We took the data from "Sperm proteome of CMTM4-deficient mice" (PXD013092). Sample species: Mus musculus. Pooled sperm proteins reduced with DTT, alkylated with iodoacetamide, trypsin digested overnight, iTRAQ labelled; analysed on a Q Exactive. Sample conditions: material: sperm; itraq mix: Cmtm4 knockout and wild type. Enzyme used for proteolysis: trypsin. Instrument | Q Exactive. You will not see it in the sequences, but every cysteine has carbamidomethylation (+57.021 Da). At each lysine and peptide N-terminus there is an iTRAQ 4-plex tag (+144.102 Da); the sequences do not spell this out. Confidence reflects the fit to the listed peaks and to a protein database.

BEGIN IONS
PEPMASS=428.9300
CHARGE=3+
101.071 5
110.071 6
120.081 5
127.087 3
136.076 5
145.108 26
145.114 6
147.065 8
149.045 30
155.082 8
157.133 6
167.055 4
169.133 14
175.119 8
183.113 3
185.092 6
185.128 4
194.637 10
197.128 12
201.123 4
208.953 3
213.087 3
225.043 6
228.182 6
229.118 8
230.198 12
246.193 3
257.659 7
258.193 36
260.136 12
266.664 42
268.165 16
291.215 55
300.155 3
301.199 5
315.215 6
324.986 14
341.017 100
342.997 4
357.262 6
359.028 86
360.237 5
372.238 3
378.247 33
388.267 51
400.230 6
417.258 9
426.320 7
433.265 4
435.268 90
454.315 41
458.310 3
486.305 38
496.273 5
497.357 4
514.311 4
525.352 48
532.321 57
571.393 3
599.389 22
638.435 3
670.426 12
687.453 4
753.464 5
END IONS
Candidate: LPVALDPGSK - high
Modified residues: only the fixed ones
Calculated mass: 1283.7693 Da
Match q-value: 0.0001
Taxon: Mus musculus
Observed mass: 1283.768 Da
Stretches of unproven order: P2-V3
Fragment matches: 291.215 -> y1 +K, 378.247 -> y2 +S, 435.268 -> y3 +G, 532.321 -> y4 +P, 266.664 -> y4 2+, 258.193 -> b1 +L, 454.315 -> b3 +PV, 525.352 -> b4 +A, 638.435 -> b5 +L, 753.464 -> b6 +D, 360.237 -> y2-H2O, 417.258 -> y3-H2O, 514.311 -> y4-H2O, 257.659 -> y4-H2O 2+, 230.198 -> a1, 426.320 -> a3, 497.357 -> a4, 127.087 -> int. PG-CO, 155.082 -> int. PG, 157.133 -> int. AL-CO, 169.133 -> int. PV-CO, 185.092 -> int. DP-CO, 185.128 -> int. AL, 197.128 -> int. PV, 201.123 -> int. LD-CO, 213.087 -> int. DP, 229.118 -> int. LD, 268.165 -> int. PVA, 300.155 -> int. ALD, 496.273 -> int. PVALD, 145.108 -> whole tag